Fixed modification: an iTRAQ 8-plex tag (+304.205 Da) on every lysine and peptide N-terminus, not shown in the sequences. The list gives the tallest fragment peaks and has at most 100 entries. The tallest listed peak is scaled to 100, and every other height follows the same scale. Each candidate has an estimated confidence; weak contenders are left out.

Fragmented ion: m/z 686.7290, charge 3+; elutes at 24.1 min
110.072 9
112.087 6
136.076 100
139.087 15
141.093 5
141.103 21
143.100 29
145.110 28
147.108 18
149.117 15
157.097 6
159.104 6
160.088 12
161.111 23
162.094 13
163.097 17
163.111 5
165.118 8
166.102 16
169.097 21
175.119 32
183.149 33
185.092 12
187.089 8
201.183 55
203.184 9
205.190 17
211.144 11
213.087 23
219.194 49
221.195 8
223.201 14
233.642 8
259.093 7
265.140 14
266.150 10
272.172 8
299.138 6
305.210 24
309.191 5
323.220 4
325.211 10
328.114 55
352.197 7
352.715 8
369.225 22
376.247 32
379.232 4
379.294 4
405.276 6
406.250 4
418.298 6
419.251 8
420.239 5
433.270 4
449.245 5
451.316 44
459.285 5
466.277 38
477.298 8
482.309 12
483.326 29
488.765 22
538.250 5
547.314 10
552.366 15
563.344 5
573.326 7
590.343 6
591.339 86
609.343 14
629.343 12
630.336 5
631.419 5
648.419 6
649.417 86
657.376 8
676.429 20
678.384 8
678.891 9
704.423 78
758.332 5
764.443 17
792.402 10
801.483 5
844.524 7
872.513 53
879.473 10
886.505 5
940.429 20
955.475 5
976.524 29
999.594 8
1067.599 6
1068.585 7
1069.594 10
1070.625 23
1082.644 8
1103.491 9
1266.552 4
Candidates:
- ATNIPAPLPDDPTK (confidence 0.99)
Mods: only the fixed ones; Calculated monoisotopic mass: 2057.1618 Da; Precursor error: +1.6 ppm; Share of listed intensity explained: 38%; Cleavages seen: 12 of 13; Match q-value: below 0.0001
Peak assignments: y1 (451.316), y2 (552.366), y3 (649.417), y3++ (325.211), y4 (764.443), y5 (879.473), y6 (976.524), y6++ (488.765), y9++ (629.343), b1 (376.247), b2 (477.298), b3 (591.339), b4 (704.423), b5 (801.483), b6 (872.513), b8 (1082.644), b2-H2O (459.285), b3-H2O (573.326), a3 (563.344), a4 (676.429), internal-PAP (266.150), internal-PDD (328.114), internal-IPAP (379.232), internal-PLPDD (538.250), whole tag (305.210)

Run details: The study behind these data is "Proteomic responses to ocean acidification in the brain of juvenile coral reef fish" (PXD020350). This sample is of Acanthochromis polyacanthus origin. Experimental condition: material: whole brain; time: juvenile, 5 weeks old; extract: protein, tryptic peptides, SCX fractionated; mixed channels: control and elevated CO2 (short-term, long-term, inter-generational) for sensitive and tolerant parental phenotypes. Proteins were cut into peptides with trypsin. The mass spectrometer used for acquisition was Q Exactive HF.